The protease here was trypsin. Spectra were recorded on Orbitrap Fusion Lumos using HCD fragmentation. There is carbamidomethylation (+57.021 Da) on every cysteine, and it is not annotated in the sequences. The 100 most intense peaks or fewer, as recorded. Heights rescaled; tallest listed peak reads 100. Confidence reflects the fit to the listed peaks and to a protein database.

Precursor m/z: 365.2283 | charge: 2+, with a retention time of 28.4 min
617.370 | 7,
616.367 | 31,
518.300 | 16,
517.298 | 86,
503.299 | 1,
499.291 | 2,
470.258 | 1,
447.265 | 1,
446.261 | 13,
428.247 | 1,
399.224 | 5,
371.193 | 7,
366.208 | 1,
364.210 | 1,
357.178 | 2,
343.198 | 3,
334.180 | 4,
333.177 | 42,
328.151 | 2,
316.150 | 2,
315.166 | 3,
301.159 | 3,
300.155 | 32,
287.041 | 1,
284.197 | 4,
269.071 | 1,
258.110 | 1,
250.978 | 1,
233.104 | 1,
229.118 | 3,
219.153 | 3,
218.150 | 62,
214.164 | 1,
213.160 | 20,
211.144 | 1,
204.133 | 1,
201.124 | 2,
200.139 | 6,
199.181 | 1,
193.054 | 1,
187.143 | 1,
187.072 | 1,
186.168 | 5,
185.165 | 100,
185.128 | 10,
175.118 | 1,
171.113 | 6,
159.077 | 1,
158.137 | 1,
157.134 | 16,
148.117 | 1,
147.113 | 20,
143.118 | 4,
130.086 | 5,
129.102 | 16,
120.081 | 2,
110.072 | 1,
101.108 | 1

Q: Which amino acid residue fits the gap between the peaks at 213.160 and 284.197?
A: Subtraction gives 71.037, which matches the residue mass of alanine (A) (71.037).

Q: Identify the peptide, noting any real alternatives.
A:
1) LVAIDAK 99%

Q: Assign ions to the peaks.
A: 101.108 imm(K), 129.102 y1-H2O, 130.086 y1-NH3, 143.118 int VA-CO, 147.113 y1, 148.117 y1 iso1, 157.134 int AI-CO, 158.137 int AI-CO iso1, 159.077 int DA-CO, 171.113 int VA, 185.128 int AI, 185.165 a2, 186.168 a2 iso1, 187.072 int DA, 200.139 y2-H2O, 201.124 y2-NH3, 213.160 b2, 214.164 b2 iso1, 218.150 y2, 219.153 y2 iso1, 229.118 int ID, 284.197 b3, 300.155 int AID, 301.159 int AID iso1, 315.166 y3-H2O, 316.150 y3-NH3, 333.177 y3, 334.180 y3 iso1, 371.193 int AIDA, 399.224 int VAID, 428.247 y4-H2O, 446.261 y4, 447.265 y4 iso1, 499.291 y5-H2O, 517.298 y5, 518.300 y5 iso1, 616.367 y6, 617.370 y6 iso1

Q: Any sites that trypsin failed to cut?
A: None present.

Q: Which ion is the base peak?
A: The peak at m/z 185.165 belongs to a2, i.e. the first 2 residues (LV), charge 1+, minus CO.

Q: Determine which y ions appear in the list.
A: y1, y2, y3, y4, y5 and y6.